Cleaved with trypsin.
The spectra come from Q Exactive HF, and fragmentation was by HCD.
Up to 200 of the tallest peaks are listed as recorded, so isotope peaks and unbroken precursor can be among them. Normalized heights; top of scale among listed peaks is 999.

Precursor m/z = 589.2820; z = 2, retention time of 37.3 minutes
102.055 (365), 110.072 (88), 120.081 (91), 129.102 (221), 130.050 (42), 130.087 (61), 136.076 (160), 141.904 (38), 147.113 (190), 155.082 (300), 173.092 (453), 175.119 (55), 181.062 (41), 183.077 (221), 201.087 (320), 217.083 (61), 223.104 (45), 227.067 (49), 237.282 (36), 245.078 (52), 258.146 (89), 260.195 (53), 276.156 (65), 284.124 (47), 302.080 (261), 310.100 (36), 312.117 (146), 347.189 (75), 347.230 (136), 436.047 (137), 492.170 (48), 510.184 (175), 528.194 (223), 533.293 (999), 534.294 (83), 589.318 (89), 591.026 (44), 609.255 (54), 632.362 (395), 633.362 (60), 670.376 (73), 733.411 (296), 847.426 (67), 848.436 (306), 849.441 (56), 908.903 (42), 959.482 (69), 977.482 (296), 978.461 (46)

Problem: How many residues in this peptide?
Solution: The peptide is 11 residues long.

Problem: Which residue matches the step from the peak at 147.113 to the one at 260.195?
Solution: The separation is 113.082, consistent with leucine or isoleucine (L/I) at residue mass 113.084.

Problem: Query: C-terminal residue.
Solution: The residue is lysine (K).

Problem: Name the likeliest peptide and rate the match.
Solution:
1) EAEDTVGESIK (almost certain)

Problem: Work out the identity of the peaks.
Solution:
102.055	a1
129.102	y1-H2O
130.087	y1-NH3
147.113	y1
173.092	a2
183.077	b2-H2O
201.087	b2
217.083	int. DT
227.067	int. ED-H2O
245.078	int. ED
258.146	y5-H2O++
260.195	y2
312.117	b3-H2O
347.230	y3
528.194	b5-H2O
533.293	y5
534.294	y5 13C
632.362	y6
633.362	y6 13C
733.411	y7
848.436	y8
849.441	y8 13C
959.482	y9-H2O
977.482	y9

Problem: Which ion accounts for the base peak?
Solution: m/z 533.293 represents y5, namely the last 5 residues (GESIK), charge 1+.

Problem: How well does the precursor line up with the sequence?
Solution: With a calculated m/z of 589.2828, the error comes to -1.3 ppm.

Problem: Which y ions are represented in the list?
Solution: y1, y2, y3, y5, y6, y7, y8 and y9.

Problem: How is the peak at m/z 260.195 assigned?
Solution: The identity of the m/z 260.195 peak is y2: the last 2 residues (IK), charge 1+.